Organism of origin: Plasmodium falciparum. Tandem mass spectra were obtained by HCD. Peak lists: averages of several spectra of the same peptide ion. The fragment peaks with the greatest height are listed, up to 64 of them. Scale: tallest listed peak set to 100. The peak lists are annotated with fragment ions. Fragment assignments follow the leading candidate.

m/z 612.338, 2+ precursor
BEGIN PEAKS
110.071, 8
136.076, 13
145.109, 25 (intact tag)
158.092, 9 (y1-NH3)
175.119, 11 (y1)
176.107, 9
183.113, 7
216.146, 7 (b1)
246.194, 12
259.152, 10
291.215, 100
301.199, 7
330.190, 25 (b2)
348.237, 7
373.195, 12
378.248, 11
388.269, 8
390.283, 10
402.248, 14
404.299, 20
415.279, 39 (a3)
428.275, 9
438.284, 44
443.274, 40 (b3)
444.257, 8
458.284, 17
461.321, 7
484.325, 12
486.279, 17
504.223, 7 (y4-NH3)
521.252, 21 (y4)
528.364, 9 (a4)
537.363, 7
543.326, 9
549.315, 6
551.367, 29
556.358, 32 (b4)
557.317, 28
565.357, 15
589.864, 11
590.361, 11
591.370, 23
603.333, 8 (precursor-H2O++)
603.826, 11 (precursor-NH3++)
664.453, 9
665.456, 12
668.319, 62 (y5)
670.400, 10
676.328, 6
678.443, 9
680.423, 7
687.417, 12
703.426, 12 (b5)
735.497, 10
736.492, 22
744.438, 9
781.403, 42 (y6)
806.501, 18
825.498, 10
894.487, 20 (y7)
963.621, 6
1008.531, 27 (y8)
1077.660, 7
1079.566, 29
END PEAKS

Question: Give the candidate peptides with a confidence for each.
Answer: (+144.10)-ANLLFC(+57.02)VSR
Probability: 0.99

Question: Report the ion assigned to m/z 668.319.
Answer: The signal at m/z 668.319 is annotated y5: the last 5 residues (FCVSR), charge 1+.

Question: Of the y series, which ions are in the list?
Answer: y1, y4, y5, y6, y7 and y8.

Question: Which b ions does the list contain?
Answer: b1, b2, b3, b4 and b5.